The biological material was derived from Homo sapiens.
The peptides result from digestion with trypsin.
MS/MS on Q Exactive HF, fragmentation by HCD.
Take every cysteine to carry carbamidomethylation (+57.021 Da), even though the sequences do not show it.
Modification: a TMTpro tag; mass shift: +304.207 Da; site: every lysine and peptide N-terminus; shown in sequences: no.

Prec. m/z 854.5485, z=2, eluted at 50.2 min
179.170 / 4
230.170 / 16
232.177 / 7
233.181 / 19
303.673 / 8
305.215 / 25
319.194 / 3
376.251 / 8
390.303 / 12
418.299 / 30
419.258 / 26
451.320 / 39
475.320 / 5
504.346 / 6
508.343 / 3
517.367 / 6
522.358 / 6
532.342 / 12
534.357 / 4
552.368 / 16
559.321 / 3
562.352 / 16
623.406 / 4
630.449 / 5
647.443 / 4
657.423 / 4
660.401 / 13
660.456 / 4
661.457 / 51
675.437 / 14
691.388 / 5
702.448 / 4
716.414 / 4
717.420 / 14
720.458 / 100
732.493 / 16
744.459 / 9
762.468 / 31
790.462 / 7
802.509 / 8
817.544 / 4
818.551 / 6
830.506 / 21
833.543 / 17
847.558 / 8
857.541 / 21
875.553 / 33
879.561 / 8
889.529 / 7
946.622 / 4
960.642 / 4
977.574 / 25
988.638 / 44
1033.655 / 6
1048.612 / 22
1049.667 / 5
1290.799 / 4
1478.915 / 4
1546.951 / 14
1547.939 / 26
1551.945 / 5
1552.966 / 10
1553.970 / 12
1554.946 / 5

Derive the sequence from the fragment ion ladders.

Precursor m/z 854.5485, charge 2+, neutral mass 1707.082 Da.

y ladder, starting at 19.018 for water plus a proton, read from the C-terminus:
y1 451.320: +432.302 = K(+304.21)
y2 552.368: +101.048 = T
y3 623.406: +71.038 = A
y4 720.458: +97.052 = P
y5 833.543: +113.085 = L/I
y6 946.622: +113.079 = L/I
y7 1033.655: +87.033 = S
y ion 1290.799: +257.144 = perhaps R + T (order unknown)
MH+ - last y ion: 417.29 = L/I with the terminal +304.21

b series | from N-terminus | start H+ (1.007):
b1 418.299: +417.292 = L/I with the terminal +304.21
b2 475.320: +57.021 = G
b3 562.352: +87.032 = S
b4 675.437: +113.085 = L/I
b5 762.468: +87.031 = S
b6 875.553: +113.085 = L/I
b7 988.638: +113.085 = L/I

Result: LGSLSLLPATK, 1707.079 Da (calculated). The ladders do not distinguish L from I.

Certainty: 0.99
Assignments: 305.22 -> whole tag, 390.30 -> a1, 418.30 -> b1, 451.32 -> y1, 475.32 -> b2, 534.36 -> a3, 552.37 -> y2, 562.35 -> b3, 623.41 -> y3, 647.44 -> a4, 657.42 -> b4-18, 675.44 -> b4, 702.45 -> y4-18, 720.46 -> y4, 744.46 -> b5-18, 762.47 -> b5, 833.54 -> y5, 847.56 -> a6, 857.54 -> b6-18, 875.55 -> b6, 946.62 -> y6, 960.64 -> a7, 988.64 -> b7, 1033.66 -> y7, 1290.80 -> y10